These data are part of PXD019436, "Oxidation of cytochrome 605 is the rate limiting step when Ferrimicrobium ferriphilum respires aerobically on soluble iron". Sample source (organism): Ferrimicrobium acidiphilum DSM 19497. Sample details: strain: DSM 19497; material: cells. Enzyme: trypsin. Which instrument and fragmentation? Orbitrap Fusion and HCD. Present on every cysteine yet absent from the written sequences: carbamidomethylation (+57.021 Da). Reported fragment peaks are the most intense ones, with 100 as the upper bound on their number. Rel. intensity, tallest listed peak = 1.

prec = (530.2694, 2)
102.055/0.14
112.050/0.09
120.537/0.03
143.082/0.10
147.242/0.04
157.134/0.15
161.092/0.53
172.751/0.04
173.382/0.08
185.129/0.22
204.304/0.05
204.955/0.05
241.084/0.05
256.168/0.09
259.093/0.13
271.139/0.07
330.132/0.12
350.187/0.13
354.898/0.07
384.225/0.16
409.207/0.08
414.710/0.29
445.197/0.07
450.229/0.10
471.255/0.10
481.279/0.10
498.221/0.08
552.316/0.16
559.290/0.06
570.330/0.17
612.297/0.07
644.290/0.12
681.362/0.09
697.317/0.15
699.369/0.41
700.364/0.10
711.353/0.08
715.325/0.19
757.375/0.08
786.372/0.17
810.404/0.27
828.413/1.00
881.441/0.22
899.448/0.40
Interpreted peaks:
161.092  y2
185.129  b2
256.168  b3
384.225  b5
471.255  b6
570.330  b7
699.369  b8
828.413  b9
899.448  b10
143.082  y2-H2O
786.372  y9-H2O
552.316  b7-H2O
681.362  b8-H2O
810.404  b9-H2O
881.441  b10-H2O
157.134  a2
241.084  internal EE-H2O
259.093  internal EE
271.139  internal AAGA
330.132  internal EEA
445.197  internal SVEE
102.055  immonium E
Candidate sequences: {"LAAGASVEEAAA": "99%"}
PTMs: none | Molecular formula: C44H74N12O18 | Calculated monoisotopic mass: 1058.5244 Da | Precursor error: -0.1 ppm | Share of listed intensity explained: 70% | Backbone bonds with an ion: 8 of 11 | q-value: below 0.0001 | Protein: Carbon monoxide dehydrogenase medium chain (cutM1, A0A0D8FX23) | Residues: 224-235 | Taxon: Ferrimicrobium acidiphilum | Neutral mass: 1058.524 Da | Cleavage: one end was not made by the enzyme